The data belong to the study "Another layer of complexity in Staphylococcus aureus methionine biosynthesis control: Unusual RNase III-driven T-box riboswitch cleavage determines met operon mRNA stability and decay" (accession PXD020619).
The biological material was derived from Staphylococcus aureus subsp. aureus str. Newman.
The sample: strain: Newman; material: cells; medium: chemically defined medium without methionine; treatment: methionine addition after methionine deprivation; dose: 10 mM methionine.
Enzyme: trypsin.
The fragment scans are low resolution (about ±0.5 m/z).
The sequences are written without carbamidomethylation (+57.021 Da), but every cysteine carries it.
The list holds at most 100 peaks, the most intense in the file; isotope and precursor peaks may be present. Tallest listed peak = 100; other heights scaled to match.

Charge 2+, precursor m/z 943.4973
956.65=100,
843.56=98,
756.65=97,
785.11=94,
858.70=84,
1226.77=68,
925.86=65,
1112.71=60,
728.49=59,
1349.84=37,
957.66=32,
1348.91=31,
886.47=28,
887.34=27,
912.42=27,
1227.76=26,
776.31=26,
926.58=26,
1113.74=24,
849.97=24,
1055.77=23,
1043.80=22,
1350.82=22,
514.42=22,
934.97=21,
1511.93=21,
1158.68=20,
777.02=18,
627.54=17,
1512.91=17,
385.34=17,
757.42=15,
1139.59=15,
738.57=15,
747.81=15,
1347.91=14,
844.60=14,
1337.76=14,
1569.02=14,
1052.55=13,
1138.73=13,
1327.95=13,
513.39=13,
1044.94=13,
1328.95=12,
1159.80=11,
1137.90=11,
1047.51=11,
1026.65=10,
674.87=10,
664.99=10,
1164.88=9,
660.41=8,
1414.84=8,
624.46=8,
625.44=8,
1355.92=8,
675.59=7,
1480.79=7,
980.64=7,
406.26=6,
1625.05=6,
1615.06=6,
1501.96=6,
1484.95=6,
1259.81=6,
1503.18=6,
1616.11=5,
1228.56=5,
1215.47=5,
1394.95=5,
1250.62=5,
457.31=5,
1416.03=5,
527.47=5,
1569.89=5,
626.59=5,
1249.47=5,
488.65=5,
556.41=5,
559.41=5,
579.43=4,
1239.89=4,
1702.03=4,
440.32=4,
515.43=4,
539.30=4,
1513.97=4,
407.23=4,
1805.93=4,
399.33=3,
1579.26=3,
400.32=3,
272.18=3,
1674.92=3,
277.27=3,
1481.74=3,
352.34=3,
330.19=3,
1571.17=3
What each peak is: 272.18 = y2 +SR[Label:13C(6)15N(4)]; 385.34 = y3 +L; 514.42 = y4 +E; 627.54 = y5 +L; 728.49 = y6 +T; 843.56 = y7 +D; 956.65 = y8 +I; 1055.77 = y9 +V; 1112.71 = y10 +G; 1226.77 = y11 +N; 1327.95 = y12 +T; 1414.84 = y13 +S; 1511.93 = y14 +P; 756.65 = y14^2+; 1569.02 = y15 +G; 785.11 = y15^2+; 858.70 = y16^2+ +F; 559.41 = b6; 660.41 = b7 +T; 1043.80 = b11; 1158.68 = b12 +D; 1259.81 = b13 +T; 1501.96 = b15 +LE; 1615.06 = b16 +L; 1702.03 = b17 +S; 1026.65 = b11-NH3; 1355.92 = b14-NH3; 1484.95 = b15-NH3; 515.43 = y4 iso1; 844.60 = y7 iso1; 957.66 = y8 iso1; 1044.94 = b11 iso1; 1113.74 = y10 iso1; 1159.80 = b12 iso1; 1227.76 = y11 iso1; 1328.95 = y12 iso1; 1416.03 = y13 iso1; 1512.91 = y14 iso1; 1569.89 = y15 iso1; 1616.11 = b16 iso1
Suggested sequence: LGFGPSTNGVIDTLELSR[Label:13C(6)15N(4)]
Posterior probability: 99%
Elemental formula: C76[13C]6H134N18[15N]4O28 | Precursor mass error: -1.1 ppm | Share of listed intensity explained: 61% | Backbone bonds with an ion: 16 of 17 | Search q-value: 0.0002 | Protein: DNA polymerase III PolC-type (polC, A6QGG4) | Precursor neutral mass: 1884.980 Da | Order not shown by the fragments: L1-G2